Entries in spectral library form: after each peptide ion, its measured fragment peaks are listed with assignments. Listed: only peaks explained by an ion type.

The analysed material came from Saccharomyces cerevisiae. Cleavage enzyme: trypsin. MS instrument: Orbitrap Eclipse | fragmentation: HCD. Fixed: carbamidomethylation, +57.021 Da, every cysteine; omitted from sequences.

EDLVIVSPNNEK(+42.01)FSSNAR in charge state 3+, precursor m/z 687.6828
175.120 444 y1
245.078 356 b2
328.188 457 internal DLV
358.162 599 b3
439.221 181 b4-H2O
447.231 179 y4
457.230 393 b4
534.264 682 y5
570.314 167 b5
644.802 171 y11-NH3++
653.313 455 y11++
681.330 999 y6
696.830 335 y12++
737.851 205 y13-NH3++
851.439 525 y7
980.481 232 y8
1094.523 266 y9
1208.566 172 y10
1392.651 188 y12
Confidence in the match: 99%

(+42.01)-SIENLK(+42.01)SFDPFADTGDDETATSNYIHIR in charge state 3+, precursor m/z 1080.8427
175.120 280 y1
185.093 82 internal DP-CO
213.088 101 internal DP
217.135 290 internal PF-CO
225.124 735 b2-H2O
226.083 230 internal EN-H2O
243.135 452 b2
244.093 251 internal EN
245.129 266 internal PF
258.145 80 internal K(+42.01)S
284.198 160 internal LK(+42.01)
288.204 190 y2
316.166 211 internal PFA
339.167 135 internal IEN-H2O
357.178 568 internal IEN
360.157 142 internal FDP
372.178 999 b3
398.241 209 internal NLK(+42.01)
425.263 670 y3
431.194 560 internal DPFA
468.209 105 b4-H2O
486.220 803 b4
520.242 256 internal K(+42.01)SFD
532.240 89 internal PFADT
538.347 308 y4
581.295 95 b5-H2O
582.280 115 b5-NH3
599.305 847 b5
701.407 167 y5
752.382 133 b6-NH3
815.454 192 y6
902.485 484 y7
930.919 86 y17-H2O++
939.927 79 y17++
1003.534 527 y8
1052.986 208 y19-H2O++
1053.481 305 y19-NH3++
1061.987 834 y19++
1074.570 650 y9
1175.618 519 y10
1304.661 449 y11
1419.689 405 y12
1534.719 235 y13
1574.717 87 y14-NH3
1591.736 566 y14
1692.785 658 y15
1790.801 146 y16-NH3
1807.813 562 y16
1878.852 338 y17
Confidence in the match: 99%

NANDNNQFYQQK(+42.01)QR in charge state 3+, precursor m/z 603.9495
158.093 230 a2
175.120 376 y1
186.088 131 b2
283.105 170 b3-NH3
303.179 198 y2
473.285 379 y3
584.317 112 y4-NH3
601.344 656 y4
712.377 309 y5-NH3
729.402 985 y5
754.277 195 b7-NH3
771.303 222 b7
875.439 165 y6-NH3
892.465 999 y6
901.345 110 b8-NH3
1039.534 401 y7
Confidence in the match: 99%

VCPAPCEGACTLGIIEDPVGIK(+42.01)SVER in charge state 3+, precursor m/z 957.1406
169.134 54 internal PV-CO
175.120 48 y1
197.129 23 internal PV
215.140 25 internal TL
232.112 39 a2
243.135 32 internal IE
254.151 27 internal PVG
258.092 26 internal CP
260.107 231 b2
284.198 23 internal IK(+42.01)
304.163 32 y2
329.129 38 internal CPA
357.160 23 b3
358.162 62 internal IED
387.135 45 internal PCE
403.231 24 y3
428.198 106 b4
444.156 25 internal PCEG
490.264 109 y4
513.802 117 y9++
515.193 47 internal PCEGA
555.225 28 internal PAPCE
660.370 170 y5
675.225 32 internal PCEGAC
685.280 23 b6
773.454 58 y6
814.325 39 b7
830.475 386 y7
871.346 51 b8
929.544 92 y8
942.383 65 b9
1009.578 28 y9-NH3
1026.596 999 y9
1102.414 34 b10
1141.624 303 y10
1185.453 29 b11-H2O
1203.463 47 b11
1252.657 41 y11-H2O
1270.668 369 y11
1316.548 36 b12
1355.559 24 b13-H2O
1373.570 157 b13
1383.752 267 y12
1486.656 57 b14
1496.838 25 y13
1553.859 114 y14
Confidence in the match: 99%

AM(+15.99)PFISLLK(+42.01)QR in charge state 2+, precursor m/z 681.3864
120.081 132 immonium F
126.091 124 immonium K(ac)-NH3
155.082 29 b2-CH4SO
175.119 82 y1
201.124 17 internal IS
217.134 243 internal PF-CO
219.081 158 b2
245.129 308 internal PF
252.135 18 b3-CH4SO
303.178 39 y2
358.213 91 internal PFI
435.206 24 a4
445.246 40 internal PFIS
463.202 46 b4
473.284 107 y3
512.287 19 b5-CH4SO
558.329 19 internal PFISL
572.349 198 y9++
586.368 172 y4
649.387 47 parent-CH4SO++
671.412 20 internal PFISLL
699.452 120 y5
786.484 610 y6
899.569 402 y7
1046.638 147 y8
1126.667 25 y9-NH3
1143.690 999 y9
Confidence in the match: 99%

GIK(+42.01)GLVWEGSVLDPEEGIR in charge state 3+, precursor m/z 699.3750
159.092 221 immonium W
171.113 236 b2
175.119 125 y1
270.182 883 internal GLV
341.219 407 b3
345.226 120 y3
350.686 291 y6++
357.214 341 internal GSVL
398.241 101 b4
440.288 574 internal K(+42.01)GLV
474.268 126 y4
483.331 123 a5
511.325 240 b5
582.399 112 a6
610.394 446 b6
796.473 268 b7
815.391 827 y7
928.476 999 y8
1027.545 154 y9
1051.559 177 b10-H2O
1114.575 104 y10
1171.598 277 y11
Confidence in the match: 99%